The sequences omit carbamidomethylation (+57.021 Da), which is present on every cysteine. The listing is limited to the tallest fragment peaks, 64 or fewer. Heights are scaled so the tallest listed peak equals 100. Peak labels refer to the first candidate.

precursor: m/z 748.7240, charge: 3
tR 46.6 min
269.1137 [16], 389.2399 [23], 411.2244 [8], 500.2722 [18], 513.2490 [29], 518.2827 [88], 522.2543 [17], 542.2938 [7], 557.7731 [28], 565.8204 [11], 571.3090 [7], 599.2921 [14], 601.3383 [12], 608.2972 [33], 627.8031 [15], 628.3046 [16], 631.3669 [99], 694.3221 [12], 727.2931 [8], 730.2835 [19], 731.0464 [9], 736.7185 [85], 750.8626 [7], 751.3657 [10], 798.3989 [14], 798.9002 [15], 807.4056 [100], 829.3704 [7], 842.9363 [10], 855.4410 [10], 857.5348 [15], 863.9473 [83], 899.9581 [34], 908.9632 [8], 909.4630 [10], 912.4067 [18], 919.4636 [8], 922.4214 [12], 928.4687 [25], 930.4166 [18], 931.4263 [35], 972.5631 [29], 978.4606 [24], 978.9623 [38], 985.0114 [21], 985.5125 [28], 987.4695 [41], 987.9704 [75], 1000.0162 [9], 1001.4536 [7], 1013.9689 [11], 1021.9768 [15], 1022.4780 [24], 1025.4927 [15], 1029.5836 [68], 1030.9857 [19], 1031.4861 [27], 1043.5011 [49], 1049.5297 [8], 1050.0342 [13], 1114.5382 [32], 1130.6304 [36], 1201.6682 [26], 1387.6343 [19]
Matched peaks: {"y3+": 389.2399, "b4-NH3+": 411.2244, "y4-H2O+": 500.2722, "y4+": 518.2827, "b5+": 542.2938, "y10++": 565.8204, "y11++": 601.3383, "y5+": 631.3669, "b8+": 829.3704, "y16-H2O++": 842.9363, "y7+": 857.5348, "y17-H2O++": 899.9581, "y17++": 908.9632, "y17++ iso1": 909.4630, "b9-H2O+": 912.4067, "b9+": 930.4166, "y8+": 972.5631, "y19-H2O++": 1000.0162, "b10-H2O+": 1025.4927, "y9+": 1029.5836, "b10+": 1043.5011, "y20-NH3++": 1050.0342, "b11+": 1114.5382, "y10+": 1130.6304, "y11+": 1201.6682, "b14+": 1387.6343}
Candidate peptides:
- QVTVNN(deam)GDTIATGDLLIEIEK	good
Calculated mass: 2243.1533 Da
Mass error: -1.4 ppm
Explained intensity: 41%
Bonds covered: 12 of 20
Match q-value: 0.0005
Protein match: Pyruvate carboxylase (pycA, A0A0H3JRU9)
Protein positions: 1127-1147
Observed mass: 2243.150 Da
Order not fixed by the main ion series: Q1-V4, N6-D8, I19-K21

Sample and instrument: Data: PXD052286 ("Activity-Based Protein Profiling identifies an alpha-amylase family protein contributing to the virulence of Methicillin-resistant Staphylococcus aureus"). The sample was obtained from Staphylococcus aureus. Experimental condition: strain: USA300 JE2; material: cells; medium: tryptic soy agar with 100 mM MgCl2; time: 24 h growth; extract: streptavidin enrichment of probe-labelled proteins. Proteins were cut into peptides with trypsin. Instrument: LTQ Orbitrap (fragmentation by CID).